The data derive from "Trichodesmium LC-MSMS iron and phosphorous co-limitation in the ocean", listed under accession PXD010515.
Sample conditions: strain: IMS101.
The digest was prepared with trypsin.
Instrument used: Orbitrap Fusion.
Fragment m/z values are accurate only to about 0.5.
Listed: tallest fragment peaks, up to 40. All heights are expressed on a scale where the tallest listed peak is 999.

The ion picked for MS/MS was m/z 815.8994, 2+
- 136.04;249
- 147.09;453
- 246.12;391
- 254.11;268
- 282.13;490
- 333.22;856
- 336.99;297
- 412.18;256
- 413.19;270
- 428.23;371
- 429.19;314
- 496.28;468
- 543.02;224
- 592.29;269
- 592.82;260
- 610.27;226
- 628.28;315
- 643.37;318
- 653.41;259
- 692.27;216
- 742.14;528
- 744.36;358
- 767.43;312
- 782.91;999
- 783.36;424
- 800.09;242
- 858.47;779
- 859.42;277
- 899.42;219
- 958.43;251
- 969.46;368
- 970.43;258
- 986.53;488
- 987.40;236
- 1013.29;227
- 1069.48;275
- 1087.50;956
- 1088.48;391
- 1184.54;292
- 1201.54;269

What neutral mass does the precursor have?
First m/z − 1.00728, then × 2: 1629.784 Da.

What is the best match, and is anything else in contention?
QAVMNTQNTFYSVK, firm

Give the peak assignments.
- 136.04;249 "Imm-Y"
- 147.09;453 "y_1"
- 246.12;391 "y_2"
- 254.11;268 "unassigned"
- 282.13;490 "b_3-NH3"
- 333.22;856 "y_3"
- 336.99;297 "unassigned"
- 412.18;256 "b_4-H2O"
- 413.19;270 "b_4-NH3"
- 428.23;371 "unassigned"
- 429.19;314 "unassigned"
- 496.28;468 "y_4"
- 543.02;224 "unassigned"
- 592.29;269 "y_10-H2O²⁺"
- 592.82;260 "unassigned"
- 610.27;226 "unassigned"
- 628.28;315 "b_6-NH3"
- 643.37;318 "y_5"
- 653.41;259 "unassigned"
- 692.27;216 "unassigned"
- 742.14;528 "unassigned"
- 744.36;358 "y_6"
- 767.43;312 "unassigned"
- 782.91;999 "unassigned"
- 783.36;424 "unassigned"
- 800.09;242 "unassigned"
- 858.47;779 "y_7"
- 859.42;277 "y_7 M+1"
- 899.42;219 "unassigned"
- 958.43;251 "unassigned"
- 969.46;368 "y_8-NH3"
- 970.43;258 "unassigned"
- 986.53;488 "y_8"
- 987.40;236 "y_8 M+1"
- 1013.29;227 "unassigned"
- 1069.48;275 "y_9-H2O"
- 1087.50;956 "y_9"
- 1088.48;391 "y_9 M+1"
- 1184.54;292 "y_10-NH3"
- 1201.54;269 "y_10"